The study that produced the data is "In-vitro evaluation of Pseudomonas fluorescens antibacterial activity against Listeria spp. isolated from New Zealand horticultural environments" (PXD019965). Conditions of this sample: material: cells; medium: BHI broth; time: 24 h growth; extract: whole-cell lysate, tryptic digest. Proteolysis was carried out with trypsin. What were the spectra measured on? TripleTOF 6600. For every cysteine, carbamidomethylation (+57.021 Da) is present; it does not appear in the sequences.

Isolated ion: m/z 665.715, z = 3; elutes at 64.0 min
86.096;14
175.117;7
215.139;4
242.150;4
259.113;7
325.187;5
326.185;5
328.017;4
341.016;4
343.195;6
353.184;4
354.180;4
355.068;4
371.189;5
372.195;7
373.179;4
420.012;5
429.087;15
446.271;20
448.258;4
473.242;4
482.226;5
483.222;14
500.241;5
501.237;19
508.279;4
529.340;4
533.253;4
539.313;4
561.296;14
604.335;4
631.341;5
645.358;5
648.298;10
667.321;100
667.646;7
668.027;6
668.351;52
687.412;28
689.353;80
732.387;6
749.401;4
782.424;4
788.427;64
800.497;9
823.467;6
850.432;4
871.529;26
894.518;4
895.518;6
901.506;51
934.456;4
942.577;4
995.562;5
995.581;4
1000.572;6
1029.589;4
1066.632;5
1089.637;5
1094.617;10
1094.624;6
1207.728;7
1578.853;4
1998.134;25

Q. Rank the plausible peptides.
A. LDKGRGPVATVLVQDGTLR
Confidence: very high, 99%

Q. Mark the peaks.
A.
y1	175.117
y4	446.271
y5	561.296
y6	689.353
y7	788.427
y8	901.506
y9	1000.572
b8	823.467
b9	894.518
b10	995.562
b11	1094.624
b12	1207.728
b11-NH3++	539.313
a11	1066.632
internal GPVA	325.187
immonium L/I	86.096

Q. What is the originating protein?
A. Translation initiation factor IF-2 (infB, Q3KI84), residues 522 to 540.